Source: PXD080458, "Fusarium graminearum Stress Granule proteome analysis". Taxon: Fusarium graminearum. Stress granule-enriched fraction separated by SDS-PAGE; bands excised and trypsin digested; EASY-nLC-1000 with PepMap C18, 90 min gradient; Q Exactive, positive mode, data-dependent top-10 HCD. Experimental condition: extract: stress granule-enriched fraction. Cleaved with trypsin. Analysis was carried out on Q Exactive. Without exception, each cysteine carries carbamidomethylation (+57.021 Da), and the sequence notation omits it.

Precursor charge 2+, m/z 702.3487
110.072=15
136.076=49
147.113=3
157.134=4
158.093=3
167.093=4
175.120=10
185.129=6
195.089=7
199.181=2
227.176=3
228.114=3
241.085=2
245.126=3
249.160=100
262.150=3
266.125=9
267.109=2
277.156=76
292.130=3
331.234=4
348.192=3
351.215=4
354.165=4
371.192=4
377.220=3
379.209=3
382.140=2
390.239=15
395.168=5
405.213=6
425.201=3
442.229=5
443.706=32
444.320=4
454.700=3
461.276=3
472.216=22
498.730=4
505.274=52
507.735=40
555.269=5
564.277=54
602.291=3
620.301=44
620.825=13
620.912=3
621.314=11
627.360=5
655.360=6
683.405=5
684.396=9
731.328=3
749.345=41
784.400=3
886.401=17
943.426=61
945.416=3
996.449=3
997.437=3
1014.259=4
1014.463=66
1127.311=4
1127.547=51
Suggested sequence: YIIAGHEDGSVSR, probability 99%
Calculated mass: 1402.6841 Da; Share of listed intensity explained: 90%; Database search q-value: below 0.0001; Organism: Gibberella zeae; Measured neutral mass: 1402.683 Da
Fragment annotation:
ion	m/z
a2	249.16
b2	277.16
y10	1014.46
y9	943.43
y11 2+	564.28
y5	505.27
y11	1127.55
imm. Y	136.08
y6	620.30
y7	749.35
y10 2+	507.74
y8 2+	443.71
y9 2+	472.22
y8	886.40
imm. H	110.07
b3	390.24
y12 2+	620.83
y1	175.12
int(AGH)	266.13
int(GH)	195.09
int(IA)	185.13
b6	655.36
a6	627.36
y11-H2O 2+	555.27
int(AGHE)	395.17
int(IA-CO)	157.13
int(GH-CO)	167.09
y10-H2O 2+	498.73
y2	262.15
int(II)	227.18
y6-H2O	602.29
y2-NH3	245.13
y1-NH3	158.09
b4	461.28
y7-H2O	731.33
b7	784.40
int(IAGH)	379.21
y10-H2O	996.45
y10-NH3	997.44
int(HE)	267.11
int(II-CO)	199.18
int(HED)	382.14